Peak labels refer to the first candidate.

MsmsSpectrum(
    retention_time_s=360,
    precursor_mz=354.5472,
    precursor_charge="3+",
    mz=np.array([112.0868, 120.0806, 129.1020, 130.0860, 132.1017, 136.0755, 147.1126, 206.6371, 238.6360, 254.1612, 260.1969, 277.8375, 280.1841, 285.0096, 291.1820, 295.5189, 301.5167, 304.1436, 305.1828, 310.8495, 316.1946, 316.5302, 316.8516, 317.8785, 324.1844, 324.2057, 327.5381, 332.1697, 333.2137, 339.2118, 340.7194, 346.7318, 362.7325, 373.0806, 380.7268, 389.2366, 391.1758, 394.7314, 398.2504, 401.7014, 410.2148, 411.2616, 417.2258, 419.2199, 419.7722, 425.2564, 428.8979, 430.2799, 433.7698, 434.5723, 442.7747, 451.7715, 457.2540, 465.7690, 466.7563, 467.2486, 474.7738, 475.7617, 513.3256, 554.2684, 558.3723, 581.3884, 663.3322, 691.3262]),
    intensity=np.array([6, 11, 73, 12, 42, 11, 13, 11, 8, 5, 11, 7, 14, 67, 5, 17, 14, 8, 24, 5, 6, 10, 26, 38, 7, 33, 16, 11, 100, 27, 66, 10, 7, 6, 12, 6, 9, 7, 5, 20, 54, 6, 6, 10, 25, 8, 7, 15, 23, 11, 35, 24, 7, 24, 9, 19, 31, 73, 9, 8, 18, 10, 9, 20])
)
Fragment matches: 132.1017 (y1 +L); 430.2799 (y4 +RAA); 558.3723 (y5 +K); 304.1436 (b2 +M(ox)R); 391.1758 (b3 +S); 394.7314 (b6^2 +LKR); 465.7690 (b8^2 +AA); 457.2540 (b8-17^2); 333.2137 (precursor-64^3); 112.0868 (imm R-17)
Candidate sequences: {"M(ox)RSLKRAAL": 0.90}
Elemental formula: C44H84N16O12S | Monoisotopic mass: 1060.6175 Da | Precursor error: +2.1 ppm | Share of listed intensity explained: 19% | Protein match: tRNA (guanine(37)-N(1))-methyltransferase (TRMT5, Q32P41) | Species: Homo sapiens | Measured neutral mass: 1060.620 Da | Order taken from the database: M1-R2

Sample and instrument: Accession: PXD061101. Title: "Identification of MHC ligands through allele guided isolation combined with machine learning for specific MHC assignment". The analysed material came from Homo sapiens. W6/32 immunoprecipitation of MHC class I from CHAPS lysates, TFA elution, split onto C18 Sep-Pak with 5/20/35/50% ACN or sequential elution, C18 desalting; nanoLC (EASY-nLC 1200, C18-AQ, 44 min) on Orbitrap Exploris 480 / Q Exactive, DDA. Conditions of this sample: strain: LP-1; material: cell line MHC class I immunopeptides; extract: 35% acetonitrile C18 elution. The peptides were not produced by a protease digestion step. The spectra were recorded with HCD fragmentation.